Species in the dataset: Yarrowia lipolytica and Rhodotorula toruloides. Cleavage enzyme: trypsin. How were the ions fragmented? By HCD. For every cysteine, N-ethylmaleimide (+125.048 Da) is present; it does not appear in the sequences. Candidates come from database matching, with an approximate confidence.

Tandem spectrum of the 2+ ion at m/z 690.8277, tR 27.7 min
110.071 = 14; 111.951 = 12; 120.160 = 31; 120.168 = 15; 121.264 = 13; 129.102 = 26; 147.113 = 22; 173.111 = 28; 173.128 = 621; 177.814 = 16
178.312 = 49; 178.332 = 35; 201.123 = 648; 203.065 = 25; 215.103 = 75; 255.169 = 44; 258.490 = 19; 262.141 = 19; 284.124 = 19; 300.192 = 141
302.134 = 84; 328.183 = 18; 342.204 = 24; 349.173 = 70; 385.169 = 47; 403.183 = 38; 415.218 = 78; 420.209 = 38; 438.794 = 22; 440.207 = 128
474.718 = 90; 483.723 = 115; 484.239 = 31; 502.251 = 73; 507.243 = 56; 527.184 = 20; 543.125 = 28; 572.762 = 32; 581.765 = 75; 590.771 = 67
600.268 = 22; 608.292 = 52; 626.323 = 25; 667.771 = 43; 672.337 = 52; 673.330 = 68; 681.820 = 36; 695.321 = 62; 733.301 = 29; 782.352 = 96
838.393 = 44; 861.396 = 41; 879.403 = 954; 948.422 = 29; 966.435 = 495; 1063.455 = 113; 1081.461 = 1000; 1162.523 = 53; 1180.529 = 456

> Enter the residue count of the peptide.
It contains 14 residues.

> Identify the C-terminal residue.
K = lysine.

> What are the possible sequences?
  SLVDSPSSTSASDK, high

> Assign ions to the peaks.
ion	m/z
y1-H2O+	129.102
y1+	147.113
a2+	173.128
b2+	201.123
internal-DS	203.065
internal-VD	215.103
y2+	262.141
internal-VDS-H2O	284.124
b3+	300.192
internal-VDS	302.134
y3+	349.173
y4-NH3+	403.183
b4+	415.218
y4+	420.209
y9++	440.207
y10-H2O++	474.718
y10++	483.723
b5-H2O+	484.239
b5+	502.251
y5+	507.243
y12-H2O++	581.765
y12++	590.771
y6+	608.292
precursor-H2O++	681.820
y7+	695.321
y8+	782.352
y9-H2O+	861.396
y9+	879.403
y10-H2O+	948.422
y10+	966.435
y11-H2O+	1063.455
y11+	1081.461
y12-H2O+	1162.523
y12+	1180.529

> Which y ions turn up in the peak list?
y1, y2, y3, y4, y5, y6, y7, y8, y9, y10, y11 and y12.